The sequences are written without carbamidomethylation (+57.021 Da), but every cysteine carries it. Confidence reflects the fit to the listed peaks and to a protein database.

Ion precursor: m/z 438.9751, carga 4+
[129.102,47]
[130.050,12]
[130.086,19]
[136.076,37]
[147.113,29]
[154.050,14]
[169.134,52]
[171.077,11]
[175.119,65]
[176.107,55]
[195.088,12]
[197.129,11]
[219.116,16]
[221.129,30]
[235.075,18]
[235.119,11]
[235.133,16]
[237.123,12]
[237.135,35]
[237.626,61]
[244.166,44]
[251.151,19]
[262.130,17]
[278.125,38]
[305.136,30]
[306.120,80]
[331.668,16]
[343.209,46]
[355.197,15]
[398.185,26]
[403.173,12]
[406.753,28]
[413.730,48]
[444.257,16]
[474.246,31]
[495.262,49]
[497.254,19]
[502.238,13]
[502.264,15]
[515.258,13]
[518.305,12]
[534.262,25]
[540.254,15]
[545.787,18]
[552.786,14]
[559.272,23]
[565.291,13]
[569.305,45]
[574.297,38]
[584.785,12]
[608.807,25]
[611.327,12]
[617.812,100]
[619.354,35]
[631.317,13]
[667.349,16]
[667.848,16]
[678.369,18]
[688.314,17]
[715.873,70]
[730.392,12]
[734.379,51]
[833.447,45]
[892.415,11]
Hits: {"QGHPVSGTYTRPEPAR": "high, 99%"}
Elemental formula: C75H117N25O24
Monoisotopic mass: 1751.8703 Da
Mass error: +0.5 ppm
Intensity explained: 40%
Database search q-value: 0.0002
Taxon: Sparus aurata
Observed mass: 1751.871 Da
Order not shown by the fragments: Q1-H3, T10-R11, P12-E13, P14-A15
Identified fragments:
[129.102,47] <n/a>
[130.050,12] <n/a>
[130.086,19] <n/a>
[136.076,37] <Imm-Y>
[147.113,29] <n/a>
[154.050,14] <n/a>
[169.134,52] <n/a>
[171.077,11] <n/a>
[175.119,65] <y1+>
[176.107,55] <n/a>
[195.088,12] <n/a>
[197.129,11] <n/a>
[219.116,16] <n/a>
[221.129,30] <n/a>
[235.075,18] <n/a>
[235.119,11] <n/a>
[235.133,16] <n/a>
[237.123,12] <n/a>
[237.135,35] <n/a>
[237.626,61] <n/a>
[244.166,44] <n/a>
[251.151,19] <n/a>
[262.130,17] <n/a>
[278.125,38] <n/a>
[305.136,30] <b3-H2O+>
[306.120,80] <b3-NH3+>
[331.668,16] <n/a>
[343.209,46] <y3+>
[355.197,15] <n/a>
[398.185,26] <n/a>
[403.173,12] <b4-NH3+>
[406.753,28] <n/a>
[413.730,48] <y7++>
[444.257,16] <n/a>
[474.246,31] <n/a>
[495.262,49] <y8++>
[497.254,19] <n/a>
[502.238,13] <b5-NH3+>
[502.264,15] <n/a>
[515.258,13] <n/a>
[518.305,12] <n/a>
[534.262,25] <n/a>
[540.254,15] <n/a>
[545.787,18] <y9++>
[552.786,14] <n/a>
[559.272,23] <n/a>
[565.291,13] <y10-H2O++>
[569.305,45] <y5+>
[574.297,38] <y10++>
[584.785,12] <n/a>
[608.807,25] <y11-H2O++>
[611.327,12] <n/a>
[617.812,100] <y11++>
[619.354,35] <n/a>
[631.317,13] <n/a>
[667.349,16] <y12++>
[667.848,16] <y12++ M+1>
[678.369,18] <n/a>
[688.314,17] <n/a>
[715.873,70] <y13++>
[730.392,12] <n/a>
[734.379,51] <n/a>
[833.447,45] <n/a>
[892.415,11] <n/a>
Apparently also in the isolation window: FTSM[+15.9949]VDTTNKR, charge 3, m/z 439.22; its peaks: y4+ 518.305, y5+ 619.354, y6+ 734.379, y7+ 833.447

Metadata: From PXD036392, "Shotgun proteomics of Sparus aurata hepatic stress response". Sample origin: Sparus aurata. Digest: trypsin. Spectra from Q Exactive.